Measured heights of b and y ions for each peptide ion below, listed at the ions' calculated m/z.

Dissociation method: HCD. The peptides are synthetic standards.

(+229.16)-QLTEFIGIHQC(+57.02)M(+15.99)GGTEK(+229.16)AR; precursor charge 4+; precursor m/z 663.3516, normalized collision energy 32
120.081	500	Imm-F
175.119	125	y1
302.211	125	y3++
471.313	125	b2
507.248	999	y11+++
544.943	125	y12+++
563.950	375	y13+++
572.361	125	b3
601.645	125	y14+++
627.810	500	y9++
634.864	375	b9++
650.668	250	y15+++
691.840	874	y10++
698.893	250	b10++
701.403	999	b4
760.369	874	y11++
845.422	624	y13++
848.472	749	b5
961.556	125	b6
1018.577	500	b7
1131.661	250	b8

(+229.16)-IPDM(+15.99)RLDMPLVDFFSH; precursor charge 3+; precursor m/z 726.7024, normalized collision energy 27
156.077	749	y1
243.109	500	y2
343.254	250	b1
537.246	250	y4
543.794	250	b7++
555.334	999	b3
812.387	500	y13++
821.431	375	b12++
894.965	125	b13++
968.499	250	b14++
1012.015	250	b15++

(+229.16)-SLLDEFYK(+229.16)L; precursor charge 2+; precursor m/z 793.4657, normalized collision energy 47
317.202	999	b1
430.286	420	b2
489.360	140	y2
543.370	130	b3
652.423	60	y3
658.397	509	b4
787.440	220	b5
799.492	30	y4
928.534	20	y5
934.508	60	b6
1043.561	20	y6
1097.572	10	b7

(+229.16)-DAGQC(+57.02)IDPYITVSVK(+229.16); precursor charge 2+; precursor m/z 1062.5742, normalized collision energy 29
345.197	130	b1
376.276	190	y1
416.234	50	b2
473.256	40	b3
475.344	70	y2
562.376	230	y3
601.314	100	b4
661.445	90	y4
761.345	90	b5
762.492	160	y5
874.429	150	b6
875.576	50	y6
989.456	999	b7
1135.692	859	y8
1249.572	70	b9
1250.719	140	y9
1362.656	120	b10
1363.803	20	y10
1463.704	40	b11
1523.834	60	y11
1562.772	70	b12
1649.804	20	b13
1708.914	20	y13
1748.873	40	b14
1779.951	40	y14

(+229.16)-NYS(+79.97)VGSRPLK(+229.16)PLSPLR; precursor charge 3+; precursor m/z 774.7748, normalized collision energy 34
175.119	999	y1
288.203	50	y2
344.213	390	b1
385.256	120	y3
472.288	60	y4
507.276	150	b2
537.253	70	b7++
585.372	30	y5
625.413	180	y9++
682.425	170	y6
703.464	80	y10++
746.980	100	y11++
825.025	430	y13++
1074.603	30	b15++
1249.819	170	y9

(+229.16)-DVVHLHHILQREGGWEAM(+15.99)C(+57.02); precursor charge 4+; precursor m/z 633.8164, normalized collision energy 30
179.048	999	y1
326.084	202	y2
340.700	107	b4++
345.197	95	b1
397.121	24	y3
397.242	48	b5++
444.266	36	b2
465.772	178	b6++
526.646	24	b11+++
534.301	297	b7++
543.334	107	b3
569.660	24	b12+++
590.843	166	b8++
607.674	83	b14+++
647.385	48	b9++
669.701	214	b15+++
680.393	166	b4
711.414	36	b10++
712.715	904	b16+++
736.394	833	b17+++
785.406	226	b18+++
793.477	143	b5
911.008	24	b14++
930.536	59	b6
1004.047	24	b15++
1068.569	36	b16++
1104.087	24	b17++

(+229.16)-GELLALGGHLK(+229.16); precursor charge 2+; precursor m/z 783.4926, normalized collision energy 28
376.276	999	y1
416.234	190	b2
427.276	80	y6++
489.360	260	y2
529.318	200	b3
626.419	80	y3
642.402	380	b4
683.440	140	y4
713.440	350	b5
740.462	559	y5
826.524	390	b6
853.546	290	y6
883.545	130	b7
924.583	340	y7
940.567	130	b8
1037.667	150	y8
1077.625	150	b9
1190.709	220	b10